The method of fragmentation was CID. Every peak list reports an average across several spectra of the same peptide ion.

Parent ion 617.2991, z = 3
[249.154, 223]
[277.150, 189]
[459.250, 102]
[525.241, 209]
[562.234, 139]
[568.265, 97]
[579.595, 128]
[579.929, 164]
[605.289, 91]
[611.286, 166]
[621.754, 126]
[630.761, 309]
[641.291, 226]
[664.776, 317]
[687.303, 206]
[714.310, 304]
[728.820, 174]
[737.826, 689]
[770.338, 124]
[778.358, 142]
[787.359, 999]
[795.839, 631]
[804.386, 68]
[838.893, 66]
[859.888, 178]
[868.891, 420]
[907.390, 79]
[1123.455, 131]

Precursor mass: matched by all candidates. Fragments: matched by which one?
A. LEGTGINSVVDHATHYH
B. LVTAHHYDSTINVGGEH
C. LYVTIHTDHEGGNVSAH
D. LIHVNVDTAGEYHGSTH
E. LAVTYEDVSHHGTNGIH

(C)

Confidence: very high
Explained peaks: 641.291 y7 | 770.338 y8 | 907.390 y9 | 1123.455 y11 | 562.234 y11^2+ | 630.761 y12^2+ | 687.303 y13^2+ | 737.826 y14^2+ | 787.359 y15^2+ | 525.241 y15^3+ | 868.891 y16^2+ | 579.595 y16^3+ | 277.150 b2 | 605.289 b10^2+ | 621.754 y12-H2O^2+ | 728.820 y14-H2O^2+ | 778.358 y15-H2O^2+ | 859.888 y16-H2O^2+ | 459.250 b4-H2O | 838.893 b16-H2O^2+ | 249.154 a2 | 611.286 prec-H2O^3+ | 579.929 y16^3+ 13C